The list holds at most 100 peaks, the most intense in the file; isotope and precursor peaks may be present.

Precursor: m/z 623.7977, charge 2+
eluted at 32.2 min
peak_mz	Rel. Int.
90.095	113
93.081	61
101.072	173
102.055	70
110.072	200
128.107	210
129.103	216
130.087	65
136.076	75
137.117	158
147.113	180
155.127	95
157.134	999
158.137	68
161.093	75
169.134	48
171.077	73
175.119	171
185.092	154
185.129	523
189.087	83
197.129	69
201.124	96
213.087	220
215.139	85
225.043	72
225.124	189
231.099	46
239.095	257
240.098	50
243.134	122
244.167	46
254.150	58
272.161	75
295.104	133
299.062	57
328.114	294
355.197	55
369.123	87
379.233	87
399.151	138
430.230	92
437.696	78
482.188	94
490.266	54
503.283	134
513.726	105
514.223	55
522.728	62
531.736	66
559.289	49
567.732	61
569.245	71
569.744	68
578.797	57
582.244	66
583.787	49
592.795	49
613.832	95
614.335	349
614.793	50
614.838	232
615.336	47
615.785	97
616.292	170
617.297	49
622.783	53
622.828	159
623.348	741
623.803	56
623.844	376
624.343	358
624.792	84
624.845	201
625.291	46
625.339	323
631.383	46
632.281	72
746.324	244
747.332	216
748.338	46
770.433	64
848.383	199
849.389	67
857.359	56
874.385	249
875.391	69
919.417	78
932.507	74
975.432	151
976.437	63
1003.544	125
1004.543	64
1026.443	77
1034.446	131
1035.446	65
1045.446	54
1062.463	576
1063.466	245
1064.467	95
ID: AISTQNC[+125.0477]QTR (near certain, 99%)
Calculated monoisotopic mass: 1245.5772 Da; Precursor error: +2.9 ppm; Explained intensity: 34%; Cleavages seen: 6 of 9; Protein: Mothers against decapentaplegic homolog (Smox, Q9TZQ2); Residues: 50-59; Observed mass: 1245.581 Da
Identified fragments: 175.119: y1, 632.281: y4, 746.324: y5, 874.385: y6, 437.696: y6²⁺, 975.432: y7, 1062.463: y8, 531.736: y8²⁺, 185.129: b2, 272.161: b3, 857.359: y6-NH3, 1045.446: y8-NH3, 522.728: y8-H2O²⁺, 254.150: b3-H2O, 355.197: b4-H2O, 157.134: a2, 244.167: a3, 614.793: p-H2O²⁺, 430.230: int. ISTQ, 101.072: immonium Q, 158.137: a2 13C, 747.332: y5 13C, 748.338: y5 13C2, 875.391: y6 13C, 976.437: y7 13C, 1063.466: y8 13C, 1064.467: y8 13C2

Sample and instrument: The material is from Drosophila melanogaster. Sample details: strain: S2R+; material: cells; silac mix: Hakai knockdown (heavy) vs lacZ control knockdown (light), forward. The proteins had been digested by trypsin. Setup: Q Exactive Plus, HCD.